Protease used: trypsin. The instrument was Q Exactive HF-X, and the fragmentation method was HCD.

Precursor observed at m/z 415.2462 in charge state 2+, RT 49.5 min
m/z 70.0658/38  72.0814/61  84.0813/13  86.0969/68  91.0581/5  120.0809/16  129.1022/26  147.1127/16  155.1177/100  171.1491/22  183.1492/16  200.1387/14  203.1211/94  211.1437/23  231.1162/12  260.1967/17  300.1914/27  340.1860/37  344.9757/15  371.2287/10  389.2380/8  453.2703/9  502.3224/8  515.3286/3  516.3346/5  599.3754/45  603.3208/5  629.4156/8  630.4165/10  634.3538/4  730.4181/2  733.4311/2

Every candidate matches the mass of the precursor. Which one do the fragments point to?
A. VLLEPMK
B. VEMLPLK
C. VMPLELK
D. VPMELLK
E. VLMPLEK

It is C, VMPLELK.

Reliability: 99%
Peaks accounted for: 147.1127: y1, 260.1967: y2, 389.2380: y3, 502.3224: y4, 599.3754: y5, 300.1914: y5^2+, 730.4181: y6, 231.1162: b2, 129.1022: y1-H2O, 371.2287: y3-H2O, 203.1211: a2, 183.1492: PL-CO internal, 211.1437: PL internal, 340.1860: PLE internal, 453.2703: PLEL internal, 70.0658: immonium P, 72.0814: immonium V, 84.0813: immonium K-NH3, 86.0969: immonium L/I